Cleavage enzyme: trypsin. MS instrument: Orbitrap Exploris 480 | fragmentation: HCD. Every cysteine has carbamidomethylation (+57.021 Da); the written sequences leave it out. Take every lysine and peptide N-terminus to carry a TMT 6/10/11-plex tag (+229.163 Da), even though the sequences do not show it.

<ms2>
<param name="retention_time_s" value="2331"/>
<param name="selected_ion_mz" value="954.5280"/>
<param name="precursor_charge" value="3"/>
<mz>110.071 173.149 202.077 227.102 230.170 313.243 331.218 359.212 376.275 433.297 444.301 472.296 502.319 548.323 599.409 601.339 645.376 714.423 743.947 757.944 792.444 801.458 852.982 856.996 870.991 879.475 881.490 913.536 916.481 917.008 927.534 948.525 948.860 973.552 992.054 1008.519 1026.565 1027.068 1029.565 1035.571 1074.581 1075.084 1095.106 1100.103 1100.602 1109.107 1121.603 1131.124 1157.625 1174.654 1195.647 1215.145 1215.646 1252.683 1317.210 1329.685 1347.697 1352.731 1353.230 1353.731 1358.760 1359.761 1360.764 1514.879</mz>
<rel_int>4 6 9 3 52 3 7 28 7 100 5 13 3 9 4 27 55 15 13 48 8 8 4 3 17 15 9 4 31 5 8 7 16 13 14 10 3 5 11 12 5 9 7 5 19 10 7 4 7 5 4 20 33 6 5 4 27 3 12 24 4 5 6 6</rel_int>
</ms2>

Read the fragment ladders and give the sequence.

Neutral precursor mass: 2860.562 Da, from m/z 954.5280 at charge 3+.

y series read C-terminus first; origin at water plus a proton (19.018):
y1 376.275: +357.257 = K(+229.16)
y2 433.297: +57.022 = G
y3 548.323: +115.026 = possibly D
y4 645.376: +97.053 = P
y5 792.444: +147.068 = F
y6 879.475: +87.031 = S
y7 1008.519: +129.044 = E
y8 1121.603: +113.084 = L/I
y10 1347.697: +226.094 = a gap, perhaps E + P
From the last y ion to the whole peptide (MH+): 1513.87 = unidentified residues

b series read N-terminus first; origin at a proton (1.007):
b1 359.212: +358.205 = E with the terminal +229.16
b2 472.296: +113.084 = L/I
b3 601.339: +129.043 = E
b4 714.423: +113.084 = L/I
b5 801.458: +87.035 = S
b6 916.481: +115.023 = D
b7 1029.565: +113.084 = L/I
b8 1100.602: +71.037 = A
b9 1157.625: +57.023 = G
b10 1514.879: +357.254 = K(+229.16)

Result: ELELSDLAGK{226.094}LESFP{115.026}GK, incomplete where a mass is shown. Read L as L or I.

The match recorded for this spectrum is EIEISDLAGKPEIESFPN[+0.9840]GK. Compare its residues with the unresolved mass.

PE accounts for the 226.094 gap (calc. 226.095).
N[+0.9840] accounts for the 115.026 gap (calc. 115.027).
The whole peptide comes to 2860.568 Da, against 2860.562 measured.

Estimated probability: 0.99
Assigned peaks: 227.102 = internal PE, 230.170 = tag ion, 331.218 = a1, 359.212 = b1, 376.275 = y1, 433.297 = y2, 444.301 = a2, 472.296 = b2, 548.323 = y3, 599.409 = internal LAGK, 601.339 = b3, 645.376 = y4, 714.423 = b4, 757.944 = b10^2, 792.444 = y5, 801.458 = b5, 852.982 = y11^2, 870.991 = b12^2, 879.475 = y6, 881.490 = y12^2, 916.481 = b6, 917.008 = y13^2, 927.534 = b13^2, 948.525 = prec-H2O^3, 948.860 = prec-NH3^3, 973.552 = y14^2, 992.054 = b14^2, 1008.519 = y7, 1026.565 = b15-H2O^2, 1027.068 = b15-H2O^2 M+1, 1029.565 = b7, 1035.571 = b15^2, 1074.581 = y16^2, 1075.084 = y16^2 M+1, 1100.103 = b16-H2O^2, 1100.602 = b8, 1109.107 = b16^2, 1121.603 = y8, 1131.124 = y17^2, 1157.625 = b9, 1195.647 = y18^2, 1215.145 = b18^2, 1215.646 = b18^2 M+1, 1329.685 = y10-H2O, 1347.697 = y10, 1514.879 = b10